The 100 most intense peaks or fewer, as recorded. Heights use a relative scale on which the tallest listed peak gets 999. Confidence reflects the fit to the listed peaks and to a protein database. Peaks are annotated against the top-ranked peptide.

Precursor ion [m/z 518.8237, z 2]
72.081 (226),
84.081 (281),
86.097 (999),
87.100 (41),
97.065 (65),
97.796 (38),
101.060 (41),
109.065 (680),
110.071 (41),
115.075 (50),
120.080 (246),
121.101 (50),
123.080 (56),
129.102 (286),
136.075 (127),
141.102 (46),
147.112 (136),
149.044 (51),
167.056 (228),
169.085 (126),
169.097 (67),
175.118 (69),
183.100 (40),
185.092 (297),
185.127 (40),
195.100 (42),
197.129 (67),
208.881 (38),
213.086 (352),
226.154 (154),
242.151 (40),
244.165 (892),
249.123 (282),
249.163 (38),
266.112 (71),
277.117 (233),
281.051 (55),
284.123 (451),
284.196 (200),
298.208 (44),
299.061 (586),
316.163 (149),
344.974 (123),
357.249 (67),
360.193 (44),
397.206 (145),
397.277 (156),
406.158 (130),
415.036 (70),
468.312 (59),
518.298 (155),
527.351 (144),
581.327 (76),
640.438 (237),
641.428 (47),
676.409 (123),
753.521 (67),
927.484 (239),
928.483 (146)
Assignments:
y(1)	147.112
y(2)	244.165
y(3)	357.249
y(5)	527.351
y(6)	640.438
y(7)	753.521
b(2)	213.086
b(3)	284.123
b(4)	397.206
b(6)	581.327
y(1)-H2O	129.102
y(2)-H2O	226.154
b(3)-H2O	266.112
a(2)	185.092
int. PA-CO	141.102
int. PA	169.097
int. AL	185.127
int. LAV	284.196
int. LLAV	397.277
imm V	72.081
imm K-NH3	84.081
imm L/I	86.097
imm L/I isotope	87.100
Possible sequences:
#1 DPALLAVIPK (99%)
PTMs: none
Elemental formula: C49H85N11O13
Mass error: +0.0 ppm
Bond coverage: 8 of 9
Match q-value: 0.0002
Source protein: Exportin-5 (Xpo5, Q924C1)
Location: 387-396
Species: Mus musculus
Measured neutral mass: 1035.633 Da
Stretches of unproven order: D1-P2

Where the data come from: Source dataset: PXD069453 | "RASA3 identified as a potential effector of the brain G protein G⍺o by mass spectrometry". The sample was prepared from Mus musculus. Whole brain lysate pretreated with GDP or GTPγS; anti-Gαo or control IgG crosslinked-bead IP; short SDS-PAGE gel plug, in-gel trypsin digestion; nanoACQUITY UPLC C18, Q Exactive Plus DDA HCD. Experimental condition: material: whole brain lysate immunoprecipitate; treatment: anti-Gαo IP, GDP; dose: 100 µM nucleotide; extract: gel plug in-gel tryptic digest. Enzyme used for proteolysis: trypsin. The instrument in this experiment was Q Exactive Plus.